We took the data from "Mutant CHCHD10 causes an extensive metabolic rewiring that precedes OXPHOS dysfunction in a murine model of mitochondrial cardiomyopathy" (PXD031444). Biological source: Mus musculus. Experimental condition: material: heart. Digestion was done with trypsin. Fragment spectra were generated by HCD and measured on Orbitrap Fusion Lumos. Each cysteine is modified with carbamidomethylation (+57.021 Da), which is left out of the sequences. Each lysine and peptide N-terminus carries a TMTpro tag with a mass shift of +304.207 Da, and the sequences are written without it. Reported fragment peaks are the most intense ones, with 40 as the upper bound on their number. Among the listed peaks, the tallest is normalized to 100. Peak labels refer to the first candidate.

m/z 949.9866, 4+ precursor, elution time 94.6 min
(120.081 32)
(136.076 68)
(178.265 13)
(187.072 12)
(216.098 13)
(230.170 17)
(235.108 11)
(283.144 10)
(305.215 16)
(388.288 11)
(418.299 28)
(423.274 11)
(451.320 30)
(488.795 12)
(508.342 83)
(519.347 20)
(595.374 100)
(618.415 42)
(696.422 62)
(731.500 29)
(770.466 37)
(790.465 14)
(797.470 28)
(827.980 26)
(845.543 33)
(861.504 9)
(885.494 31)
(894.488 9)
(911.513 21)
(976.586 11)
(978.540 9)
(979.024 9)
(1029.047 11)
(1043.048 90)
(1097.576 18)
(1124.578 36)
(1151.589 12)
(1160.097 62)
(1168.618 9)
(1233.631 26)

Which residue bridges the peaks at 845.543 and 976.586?
Between the peaks lies a gap of 131.043, matching methionine (M), for which the residue mass is 131.040.

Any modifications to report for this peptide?
No reportable modification.

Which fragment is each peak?
mz,ion
451.320,y1 +K
508.342,y2 +G
595.374,y3 +S
696.422,y4 +T
797.470,y5 +T
911.513,y6 +N
1097.576,y8 +GE
1168.618,y9 +A
418.299,b1 +L
519.347,b2 +T
618.415,b3 +V
731.500,b4 +L
845.543,b5 +N
976.586,b6 +M
770.466,b8++ +MK
827.980,b9++ +D
885.494,b10++ +D
1043.048,b13++ +EGE
1124.578,b14++ +Y
1160.097,b15++ +A
1233.631,b16++ +F
894.488,y6-NH3
1151.589,y9-NH3
187.072,int(EG)
216.098,int(NT)
235.108,int(YA)
120.081,F immonium
136.076,Y immonium
305.215,intact tag

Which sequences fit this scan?
LTVLNMMKDDEGEYAFYAGENTTSGK - 0.99

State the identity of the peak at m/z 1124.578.
What appears at m/z 1124.578 is b14++, namely the first 14 residues (LTVLNMMKDDEGEY), charge 2+.

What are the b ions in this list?
b1, b2, b3, b4, b5, b6, b8, b9, b10, b13, b14, b15 and b16.

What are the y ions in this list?
y1, y2, y3, y4, y5, y6, y8 and y9.

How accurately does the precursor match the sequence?
Computed m/z 949.9862, giving +0.4 ppm error.